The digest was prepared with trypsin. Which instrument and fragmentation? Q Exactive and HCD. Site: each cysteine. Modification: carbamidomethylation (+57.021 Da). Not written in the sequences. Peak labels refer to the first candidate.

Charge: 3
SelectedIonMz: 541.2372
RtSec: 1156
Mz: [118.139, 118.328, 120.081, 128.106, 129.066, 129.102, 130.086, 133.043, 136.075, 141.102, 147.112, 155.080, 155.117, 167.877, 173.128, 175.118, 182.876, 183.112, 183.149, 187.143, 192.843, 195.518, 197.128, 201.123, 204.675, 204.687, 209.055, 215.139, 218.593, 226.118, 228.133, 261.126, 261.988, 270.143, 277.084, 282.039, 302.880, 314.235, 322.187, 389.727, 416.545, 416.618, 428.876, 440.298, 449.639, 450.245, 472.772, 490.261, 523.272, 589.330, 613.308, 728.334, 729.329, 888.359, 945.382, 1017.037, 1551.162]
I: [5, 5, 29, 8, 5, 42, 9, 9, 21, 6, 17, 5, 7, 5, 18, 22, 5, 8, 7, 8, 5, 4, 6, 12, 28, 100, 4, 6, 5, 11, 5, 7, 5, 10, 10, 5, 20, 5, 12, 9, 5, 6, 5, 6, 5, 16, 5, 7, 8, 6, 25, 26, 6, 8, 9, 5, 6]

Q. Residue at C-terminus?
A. R (arginine).

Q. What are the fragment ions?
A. 120.081 = immonium F, 133.043 = immonium C(cam), 136.075 = immonium Y, 173.128 = a2, 175.118 = y1, 183.112 = b2-H2O, 201.123 = b2, 270.143 = b3-H2O, 322.187 = y2, 450.245 = y3, 613.308 = y4, 728.334 = y5, 888.359 = y6, 945.382 = y7

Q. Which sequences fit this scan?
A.
1) VTSLM[Oxidation]EGCDYQFR, probability 99%

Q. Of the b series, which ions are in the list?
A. b2.

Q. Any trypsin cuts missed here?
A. There are none.